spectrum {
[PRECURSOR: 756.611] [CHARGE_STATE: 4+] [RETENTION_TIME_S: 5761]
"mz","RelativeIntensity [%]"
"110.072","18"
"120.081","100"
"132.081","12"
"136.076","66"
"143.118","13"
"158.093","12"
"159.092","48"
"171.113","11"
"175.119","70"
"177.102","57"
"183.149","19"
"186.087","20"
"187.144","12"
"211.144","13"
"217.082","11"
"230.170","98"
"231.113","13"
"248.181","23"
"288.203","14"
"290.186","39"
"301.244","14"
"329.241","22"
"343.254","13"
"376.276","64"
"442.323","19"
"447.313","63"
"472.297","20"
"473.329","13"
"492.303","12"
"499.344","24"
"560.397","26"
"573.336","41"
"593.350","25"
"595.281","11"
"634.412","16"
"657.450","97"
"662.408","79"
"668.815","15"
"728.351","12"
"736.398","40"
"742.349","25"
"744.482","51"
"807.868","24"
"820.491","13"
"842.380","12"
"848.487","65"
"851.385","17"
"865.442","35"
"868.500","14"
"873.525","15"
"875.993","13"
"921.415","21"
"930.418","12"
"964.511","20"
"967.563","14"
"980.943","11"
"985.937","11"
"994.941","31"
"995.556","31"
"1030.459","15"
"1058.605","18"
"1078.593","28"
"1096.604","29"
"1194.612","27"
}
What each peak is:
| m/z | ion |
|---|---|
| 175.119 | y1 |
| 573.336 | y5 |
| 736.398 | y6 |
| 865.442 | y7 |
| 964.511 | y8 |
| 343.254 | b1 |
| 472.297 | b2 |
| 595.281 | b8^2+ |
| 668.815 | b9^2+ |
| 742.349 | b10^2+ |
| 807.868 | b11^2+ |
| 851.385 | b12^2+ |
| 930.418 | b14^2+ |
| 994.941 | b15^2+ |
| 1030.459 | b16^2+ |
| 158.093 | y1-NH3 |
| 842.380 | b12-H2O^2+ |
| 921.415 | b14-H2O^2+ |
| 985.937 | b15-H2O^2+ |
| 120.081 | imm(F) |
| 136.076 | imm(Y) |
| 230.170 | cleaved tag |
Top candidate: [TMT6plex]-IEDDTDRDFFMSASEAVEYGLIDR (99%)
Share of listed intensity explained: 38%
From protein: ATP-dependent Clp protease proteolytic subunit 1 (clpP1, P54415)
Residues: 163-186
Measured neutral mass: 3022.415 Da
Order not shown by the fragments: D3-D8, A13-S14, G20-D23
Apparently also in the isolation window: [TMT6plex]-VIGYWFTIGQESPLAK[TMT6plex] (3+, m/z 756.44): y1 376.276, b2 442.323, y2 447.313, b3 499.344, y3 560.397, y4 657.450, b4 662.408, y5 744.482, b5 848.487, y6 873.525, b6 995.556, y8 1058.605, b7 1096.604

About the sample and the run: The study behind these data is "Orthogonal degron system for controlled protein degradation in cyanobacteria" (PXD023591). Sample organism: Synechococcus elongatus PCC 7942 = FACHB-805. Recorded for this sample: strain: PCC 7942; method: TMT labelling, nanoLC-MS/MS Q Exactive HF-X, HCD DDA; mixed conditions: uninduced, 2 h induced, 4 h induced degron system (3 replicates each). Protease used: trypsin.